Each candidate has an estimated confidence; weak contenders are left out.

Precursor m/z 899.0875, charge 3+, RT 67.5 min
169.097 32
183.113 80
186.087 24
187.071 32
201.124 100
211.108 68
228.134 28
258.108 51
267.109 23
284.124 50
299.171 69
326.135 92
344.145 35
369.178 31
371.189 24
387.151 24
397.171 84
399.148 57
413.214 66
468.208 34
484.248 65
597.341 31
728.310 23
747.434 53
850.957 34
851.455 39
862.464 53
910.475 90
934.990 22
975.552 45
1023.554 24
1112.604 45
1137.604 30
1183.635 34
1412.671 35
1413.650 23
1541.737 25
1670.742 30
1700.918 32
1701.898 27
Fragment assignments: 413.214 y3, 484.248 y4, 597.341 y5, 299.171 y5++, 910.475 y8, 1023.554 y9, 1137.604 y10, 1412.671 y12, 1670.742 y14, 344.145 b3, 211.108 b2-H2O, 326.135 b3-H2O, 397.171 b4-H2O, 468.208 b5-H2O, 201.124 a2, 186.087 internal-NA, 187.071 internal-DA, 228.134 internal-LN, 258.108 internal-QE, 267.109 internal-HE, 371.189 internal-LQE, 387.151 internal-QEE
Match: EVDAALNALQEEC(cam)DNLGQQLAHEK
Estimated confidence: fairly high, 90%
Modifications: carbamidomethylation on C13; Calculated monoisotopic mass: 2694.2555 Da; Share of listed intensity explained: 60%; Backbone bonds with an ion: 9 of 23; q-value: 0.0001; Protein match: Uncharacterized protein (MMYC01_209311, A0A175VU27); Organism: Madurella mycetomatis; Residues whose order the peaks leave open: E1-D3, A4-Q10, C13-D14, G17-Q19, H22-K24

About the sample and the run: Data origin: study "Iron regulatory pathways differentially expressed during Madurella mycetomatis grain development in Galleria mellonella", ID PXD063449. organism=Madurella mycetomatis. The sample: strain: MM55; material: mycelia; treatment: iron limitation; time: 7 days; medium: iron-deplete yeast nitrogen base with glucose and glutamine, pH 6.5; extract: SDS lysate, FASP tryptic digest. Proteins were cut into peptides with trypsin. Spectra were acquired by HCD fragmentation; the instrument was Q Exactive.